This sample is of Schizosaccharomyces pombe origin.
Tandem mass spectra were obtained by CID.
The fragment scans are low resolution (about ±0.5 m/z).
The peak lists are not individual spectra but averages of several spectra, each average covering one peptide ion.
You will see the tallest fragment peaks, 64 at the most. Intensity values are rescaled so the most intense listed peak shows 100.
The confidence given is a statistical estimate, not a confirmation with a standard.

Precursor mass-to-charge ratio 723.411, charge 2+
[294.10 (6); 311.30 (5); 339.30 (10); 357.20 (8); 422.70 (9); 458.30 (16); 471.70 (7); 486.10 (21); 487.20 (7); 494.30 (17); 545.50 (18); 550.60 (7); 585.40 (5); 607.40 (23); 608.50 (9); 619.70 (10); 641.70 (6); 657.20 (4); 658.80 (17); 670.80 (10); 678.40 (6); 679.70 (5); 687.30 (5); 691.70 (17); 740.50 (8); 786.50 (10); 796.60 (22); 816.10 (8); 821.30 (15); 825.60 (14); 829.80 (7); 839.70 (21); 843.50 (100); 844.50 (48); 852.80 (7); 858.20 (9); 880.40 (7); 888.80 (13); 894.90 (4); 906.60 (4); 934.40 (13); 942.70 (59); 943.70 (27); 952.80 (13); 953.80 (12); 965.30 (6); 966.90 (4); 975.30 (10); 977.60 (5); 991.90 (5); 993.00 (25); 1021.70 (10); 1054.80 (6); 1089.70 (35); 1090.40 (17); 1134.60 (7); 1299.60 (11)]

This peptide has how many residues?
12 residues.

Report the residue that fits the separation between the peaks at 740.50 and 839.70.
The residue mass of valine (V) is 99.07, which matches the gap of 99.20.

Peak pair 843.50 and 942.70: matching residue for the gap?
The observed gap, 99.20, agrees with the residue mass of valine (V), 99.07.

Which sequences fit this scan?
ENLFVHVLSLFK [confident]

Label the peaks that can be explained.
294.10 -> y2, 494.30 -> y4, 607.40 -> y5, 843.50 -> y7, 942.70 -> y8, 1089.70 -> y9, 545.50 -> y9++, 658.80 -> y11++, 357.20 -> b3, 740.50 -> b6, 839.70 -> b7, 952.80 -> b8, 1299.60 -> b11, 825.60 -> y7-H2O, 339.30 -> b3-H2O, 486.10 -> b4-H2O, 585.40 -> b5-H2O, 934.40 -> b8-H2O, 1021.70 -> b9-H2O, 1134.60 -> b10-H2O, 608.50 -> y5 M+1, 844.50 -> y7 M+1, 943.70 -> y8 M+1

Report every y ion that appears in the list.
y2, y4, y5, y7, y8, y9 and y11.

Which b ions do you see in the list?
b3, b6, b7, b8 and b11.

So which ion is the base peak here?
The peak at m/z 843.50 is y7: the last 7 residues (HVLSLFK), charge 1+.